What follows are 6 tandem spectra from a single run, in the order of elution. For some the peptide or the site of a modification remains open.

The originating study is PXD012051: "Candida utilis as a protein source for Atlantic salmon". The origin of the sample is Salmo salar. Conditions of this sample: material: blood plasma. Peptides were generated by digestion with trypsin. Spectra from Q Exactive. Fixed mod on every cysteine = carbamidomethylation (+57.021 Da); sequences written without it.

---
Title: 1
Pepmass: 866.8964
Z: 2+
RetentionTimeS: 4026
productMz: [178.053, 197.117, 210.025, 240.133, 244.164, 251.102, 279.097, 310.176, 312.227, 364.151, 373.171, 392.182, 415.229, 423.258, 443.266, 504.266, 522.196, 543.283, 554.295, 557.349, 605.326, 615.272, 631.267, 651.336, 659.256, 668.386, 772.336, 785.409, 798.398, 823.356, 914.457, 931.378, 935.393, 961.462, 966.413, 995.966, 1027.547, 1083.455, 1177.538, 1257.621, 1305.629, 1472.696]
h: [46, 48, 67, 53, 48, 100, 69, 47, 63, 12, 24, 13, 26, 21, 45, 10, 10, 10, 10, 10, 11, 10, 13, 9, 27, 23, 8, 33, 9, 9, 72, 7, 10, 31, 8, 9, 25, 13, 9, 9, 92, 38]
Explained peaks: 504.27 is y4 | 651.34 is y5 +F | 798.40 is y6 +F | 961.46 is y7 +Y | 522.20 is b5 | 659.26 is b6 +H | 772.34 is b7 +I | 935.39 is b8 +Y | 615.27 is b10^2+ +FF | 373.17 is y3-H2O
Proposed peptide: PGDHDHIYFFLEDK (probable)
Modified residues: none
Explained intensity: 12%
From protein: Hemopexin (hpxb, A0A1S3MVQ2)
Protein positions: 111-124
Organism: Salmo salar

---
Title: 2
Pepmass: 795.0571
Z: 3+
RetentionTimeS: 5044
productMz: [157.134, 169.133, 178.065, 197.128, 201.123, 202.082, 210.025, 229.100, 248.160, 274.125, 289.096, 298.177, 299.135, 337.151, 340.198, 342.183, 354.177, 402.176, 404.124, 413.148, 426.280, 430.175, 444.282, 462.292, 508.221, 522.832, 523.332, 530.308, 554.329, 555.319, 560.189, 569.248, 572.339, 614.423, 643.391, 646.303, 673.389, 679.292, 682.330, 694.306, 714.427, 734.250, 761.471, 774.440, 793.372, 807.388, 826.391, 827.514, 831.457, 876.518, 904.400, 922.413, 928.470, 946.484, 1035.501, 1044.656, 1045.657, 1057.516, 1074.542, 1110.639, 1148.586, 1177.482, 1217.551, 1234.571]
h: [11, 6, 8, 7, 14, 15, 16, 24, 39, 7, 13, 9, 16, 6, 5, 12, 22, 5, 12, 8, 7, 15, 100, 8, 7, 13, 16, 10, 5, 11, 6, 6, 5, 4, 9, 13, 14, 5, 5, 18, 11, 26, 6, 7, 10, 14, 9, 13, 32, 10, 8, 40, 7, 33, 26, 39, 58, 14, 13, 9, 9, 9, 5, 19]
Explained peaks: 248.16 is y2 +TK | 444.28 is y4 +PV | 572.34 is y5 +Q | 673.39 is y6 +T | 774.44 is y7 +T | 831.46 is y8 +G | 946.48 is y9 +D | 1074.54 is y10 +Q | 1234.57 is y11 +C | 646.30 is b6 | 793.37 is b7 +F | 922.41 is b8 +E | 1035.50 is b9 +L | 1148.59 is b10 +L | 554.33 is y5-H2O | 555.32 is y5-NH3 | 928.47 is y9-H2O | 1057.52 is y10-NH3 | 1217.55 is y11-NH3 | 904.40 is b8-H2O | 201.12 is a2 | 169.13 is internal-PV-CO | 197.13 is internal-PV | 289.10 is internal-CQ | 298.18 is internal-PVT | 404.12 is internal-CQD
Proposed peptide: DLKSSDFELLCQDGTTQPVTK selected as M+1 (confident)
Modified residues: only the fixed ones
Explained intensity: 49%

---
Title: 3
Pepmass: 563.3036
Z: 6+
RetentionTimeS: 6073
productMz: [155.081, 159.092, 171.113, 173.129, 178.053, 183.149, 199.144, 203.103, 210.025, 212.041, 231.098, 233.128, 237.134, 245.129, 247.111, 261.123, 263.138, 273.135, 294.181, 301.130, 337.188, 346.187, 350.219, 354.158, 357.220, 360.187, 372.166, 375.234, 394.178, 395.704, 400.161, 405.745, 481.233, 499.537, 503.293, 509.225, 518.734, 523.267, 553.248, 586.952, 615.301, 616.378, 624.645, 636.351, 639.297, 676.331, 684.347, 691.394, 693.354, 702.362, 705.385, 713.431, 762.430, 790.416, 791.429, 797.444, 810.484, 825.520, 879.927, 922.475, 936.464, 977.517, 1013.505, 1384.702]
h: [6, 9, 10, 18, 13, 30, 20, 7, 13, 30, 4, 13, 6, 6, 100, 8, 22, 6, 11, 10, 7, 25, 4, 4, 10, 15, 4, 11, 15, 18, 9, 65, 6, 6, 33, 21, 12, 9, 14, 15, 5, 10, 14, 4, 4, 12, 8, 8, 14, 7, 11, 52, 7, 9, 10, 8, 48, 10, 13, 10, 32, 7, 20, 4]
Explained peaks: 375.23 is y3 +TVR | 503.29 is y4 +Q | 616.38 is y5 +I | 713.43 is y6 +P | 357.22 is y6^2+ | 810.48 is y7 +P | 405.75 is y7^2+ | 301.13 is b2 +HY | 372.17 is b3 +A | 509.23 is b4 +H | 360.19 is b6^2+ +PI | 395.70 is b7^2+ +A | 518.73 is b9^2+ +MD | 879.93 is b17^2+ | 586.95 is b17^3+ | 936.46 is b18^2+ +L | 624.65 is b18^3+ | 1013.51 is b20^2+ +PG | 354.16 is b3-H2O | 553.25 is b10-H2O^2+ | 273.14 is a2 | 481.23 is a4 | 155.08 is internal-PG | 171.11 is internal-GL
Proposed peptide: HYAHPIAMDSLLTGHGGLPGISGAPLPPIQTVR selected as M+1 (probable)
Modified residues: none
Explained intensity: 46%
From protein: Alpha-2-macroglobulin isoform X1 (LOC106612536, A0ABM3FAW8)
Protein positions: 719-751
Organism: Salmo salar

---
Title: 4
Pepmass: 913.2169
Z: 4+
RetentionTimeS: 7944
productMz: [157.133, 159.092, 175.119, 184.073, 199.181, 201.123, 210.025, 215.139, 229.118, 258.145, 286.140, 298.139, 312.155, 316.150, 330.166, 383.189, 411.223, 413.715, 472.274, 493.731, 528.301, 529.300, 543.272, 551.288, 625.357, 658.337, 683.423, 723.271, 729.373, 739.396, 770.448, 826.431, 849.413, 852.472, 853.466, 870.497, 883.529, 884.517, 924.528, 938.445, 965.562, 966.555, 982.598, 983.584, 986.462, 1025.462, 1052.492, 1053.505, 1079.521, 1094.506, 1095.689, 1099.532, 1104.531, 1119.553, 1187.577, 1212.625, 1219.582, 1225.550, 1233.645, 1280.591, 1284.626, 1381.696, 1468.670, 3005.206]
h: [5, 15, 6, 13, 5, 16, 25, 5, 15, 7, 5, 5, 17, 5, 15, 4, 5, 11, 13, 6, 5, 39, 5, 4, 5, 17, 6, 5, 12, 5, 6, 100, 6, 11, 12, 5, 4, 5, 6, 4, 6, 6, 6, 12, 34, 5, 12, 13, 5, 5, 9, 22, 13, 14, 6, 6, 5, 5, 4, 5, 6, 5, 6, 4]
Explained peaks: 472.27 is y4 | 529.30 is y5 +G | 658.34 is y6 +E | 729.37 is y7 +A | 826.43 is y8 +P | 413.72 is y8^2+ | 986.46 is y9 +C | 493.73 is y9^2+ | 1099.53 is y10 +L | 1212.63 is y11 +L | 1119.55 is y21^2+ | 1219.58 is y23^2+ +AE | 229.12 is b2 +ID | 330.17 is b3 +T | 528.30 is b5 +VV | 870.50 is b8 +QTL | 983.58 is b9 +L | 258.15 is y2-H2O | 312.16 is b3-H2O | 411.22 is b4-H2O | 739.40 is b7-H2O | 852.47 is b8-H2O | 853.47 is b8-NH3 | 965.56 is b9-H2O | 966.56 is b9-NH3 | 201.12 is a2 | 215.14 is internal-TL | 298.14 is internal-PAE | 316.15 is internal-DTV | 383.19 is internal-EGPV
Proposed peptide: IDTVVQTLLVEAEGTQETVSHN[+0.9840]ALLCPAEGPVEK selected as M+1 (possible); alternatively IDTVVQTLLVEAEGTQ[+0.9840]ETVSHNALLCPAEGPVEK selected as M+1 (unlikely); alternatively IDTVVQTLLVEAEGTQETVSHNALLCPAEGPVEK selected as M+2 (unlikely)

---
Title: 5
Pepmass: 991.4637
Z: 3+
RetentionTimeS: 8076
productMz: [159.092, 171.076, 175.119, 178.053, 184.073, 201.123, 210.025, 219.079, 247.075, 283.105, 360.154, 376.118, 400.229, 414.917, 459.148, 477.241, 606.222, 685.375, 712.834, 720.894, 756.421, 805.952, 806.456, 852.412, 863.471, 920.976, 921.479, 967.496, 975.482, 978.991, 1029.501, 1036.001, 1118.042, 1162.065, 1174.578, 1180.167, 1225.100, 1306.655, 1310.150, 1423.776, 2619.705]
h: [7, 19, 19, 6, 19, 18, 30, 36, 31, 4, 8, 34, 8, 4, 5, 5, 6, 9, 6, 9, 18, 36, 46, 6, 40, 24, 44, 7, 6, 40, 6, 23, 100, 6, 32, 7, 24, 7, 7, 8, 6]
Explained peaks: 175.12 is y1 +R | 400.23 is y3 +PQ | 685.38 is y5 +ER | 720.89 is y12^2+ | 756.42 is y13^2+ +A | 805.95 is y14^2+ +V | 863.47 is y15^2+ +D | 920.98 is y16^2+ +D | 1036.00 is y18^2+ +DD | 247.08 is b2 +DM | 376.12 is b3 +E | 967.50 is y8-NH3 | 1423.78 is y12-NH3 | 606.22 is b5-H2O | 219.08 is a2 | 806.46 is y14^2+ iso1 | 921.48 is y16^2+ iso1
Proposed peptide: DMEFTIYDDDDVAPFLVGLEERPQR selected as M+2 (probable)
Modified residues: none
Explained intensity: 51%
From protein: Proteasome subunit alpha type (PSA1, B5X6P1)
Protein positions: 219-243
Organism: Salmo salar

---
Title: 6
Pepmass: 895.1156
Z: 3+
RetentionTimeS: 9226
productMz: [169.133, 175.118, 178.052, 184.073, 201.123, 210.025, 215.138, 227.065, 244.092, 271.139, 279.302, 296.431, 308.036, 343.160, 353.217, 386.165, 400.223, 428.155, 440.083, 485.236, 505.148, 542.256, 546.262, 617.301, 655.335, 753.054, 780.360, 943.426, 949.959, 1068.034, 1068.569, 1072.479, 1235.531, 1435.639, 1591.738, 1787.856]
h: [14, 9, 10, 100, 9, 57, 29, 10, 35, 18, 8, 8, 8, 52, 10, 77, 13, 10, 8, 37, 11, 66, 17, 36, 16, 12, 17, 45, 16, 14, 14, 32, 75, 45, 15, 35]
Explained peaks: 175.12 is y1 +R | 546.26 is y4 +QEN | 617.30 is y5 +A | 780.36 is y6 +Y | 943.43 is y7 +Y | 1072.48 is y8 +E | 1235.53 is y9 +Y | 1435.64 is y11 +TV | 1591.74 is y13 +GV | 1787.86 is y15 +PV | 271.14 is b2 +[+43.0058]-VQ | 386.17 is b3 +D | 485.24 is b4 +V | 542.26 is b5 +G | 655.34 is b6 +L | 949.96 is y16-NH3^2+ | 201.12 is internal-VT | 244.09 is internal-QD | 343.16 is internal-QDV | 353.22 is internal-PVGV
Proposed peptide: [+43.0058]-VQDVGLLQPVGVTVYEYYAQENR (probable)
Modified residues: carbamylation on the N-terminus
Explained intensity: 67%
From protein: Complement C3 isoform X1 (LOC106564830, A0A1S3L7F1)
Protein positions: 1454-1476
Organism: Salmo salar